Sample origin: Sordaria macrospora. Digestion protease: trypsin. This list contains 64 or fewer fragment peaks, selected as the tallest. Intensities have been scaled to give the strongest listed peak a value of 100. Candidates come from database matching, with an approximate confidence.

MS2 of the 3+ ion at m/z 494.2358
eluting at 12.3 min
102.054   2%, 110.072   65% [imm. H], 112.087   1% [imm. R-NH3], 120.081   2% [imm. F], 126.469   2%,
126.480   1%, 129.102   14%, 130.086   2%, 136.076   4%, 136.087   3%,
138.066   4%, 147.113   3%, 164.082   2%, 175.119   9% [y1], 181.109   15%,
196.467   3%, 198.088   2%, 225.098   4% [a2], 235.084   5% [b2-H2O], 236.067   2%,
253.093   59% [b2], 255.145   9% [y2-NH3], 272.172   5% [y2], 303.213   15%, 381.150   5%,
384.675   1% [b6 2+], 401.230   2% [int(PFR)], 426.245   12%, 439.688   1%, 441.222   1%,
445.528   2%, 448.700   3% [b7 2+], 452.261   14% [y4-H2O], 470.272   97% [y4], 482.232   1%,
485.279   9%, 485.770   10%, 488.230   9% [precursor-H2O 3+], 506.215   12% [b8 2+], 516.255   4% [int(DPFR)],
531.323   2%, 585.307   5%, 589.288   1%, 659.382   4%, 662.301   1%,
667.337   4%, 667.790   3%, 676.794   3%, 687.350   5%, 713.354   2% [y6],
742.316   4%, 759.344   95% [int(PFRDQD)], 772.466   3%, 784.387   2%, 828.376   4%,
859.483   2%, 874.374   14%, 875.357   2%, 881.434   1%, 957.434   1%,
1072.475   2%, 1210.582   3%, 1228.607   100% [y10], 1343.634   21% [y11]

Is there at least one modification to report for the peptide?
None.

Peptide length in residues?
It contains 12 residues.

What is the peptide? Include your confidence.
HDPFRDQDPTPR, 0.99